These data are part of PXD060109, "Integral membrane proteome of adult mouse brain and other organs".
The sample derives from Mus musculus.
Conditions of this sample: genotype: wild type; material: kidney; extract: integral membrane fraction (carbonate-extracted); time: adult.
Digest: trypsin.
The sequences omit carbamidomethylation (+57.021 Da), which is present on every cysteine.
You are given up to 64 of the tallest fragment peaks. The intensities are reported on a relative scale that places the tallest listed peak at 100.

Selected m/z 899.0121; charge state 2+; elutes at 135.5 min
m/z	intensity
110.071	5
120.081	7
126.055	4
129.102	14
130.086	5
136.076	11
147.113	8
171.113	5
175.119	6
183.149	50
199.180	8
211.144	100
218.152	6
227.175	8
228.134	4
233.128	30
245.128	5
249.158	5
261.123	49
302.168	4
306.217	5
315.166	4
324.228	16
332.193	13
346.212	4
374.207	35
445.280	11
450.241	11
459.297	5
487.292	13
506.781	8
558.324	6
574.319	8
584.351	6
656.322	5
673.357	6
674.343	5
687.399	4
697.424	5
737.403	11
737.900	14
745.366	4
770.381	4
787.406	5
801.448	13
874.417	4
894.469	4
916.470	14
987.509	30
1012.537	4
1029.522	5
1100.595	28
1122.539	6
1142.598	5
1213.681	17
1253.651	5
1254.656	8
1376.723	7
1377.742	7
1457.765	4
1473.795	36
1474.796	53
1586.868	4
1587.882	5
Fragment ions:
mz,ion
147.113,y1
218.152,y2
332.193,y3
445.280,y4
574.319,y5
687.399,y6
801.448,y7
916.470,y8
987.509,y9
1100.595,y10
1213.681,y11
1376.723,y12
1473.795,y13
737.403,y13++
1586.868,y14
211.144,b2
324.228,b3
584.351,b5
697.424,b6
129.102,y1-H2O
130.086,y1-NH3
315.166,y3-NH3
306.217,b3-H2O
183.149,a2
199.180,int(IL-CO)
227.175,int(IL)
228.134,int(NL)
233.128,int(PY-CO)
261.123,int(PY)
374.207,int(IPY)
487.292,int(IPYI)
673.357,int(PYILAD)
136.076,imm. Y
737.900,y13++ isotope
1474.796,y13 isotope
1587.882,y14 isotope
Possible sequences:
1. LPIPYILADNLELNAK (confidence 99%)
Theoretical neutral mass: 1796.0084 Da | Mass error: +0.7 ppm | Bonds covered: 14 of 15 | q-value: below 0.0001 | Source protein: Meprin A subunit alpha (Mep1a, P28825) | Residues: 76-91 | Residues the ladder does not order: L1-P2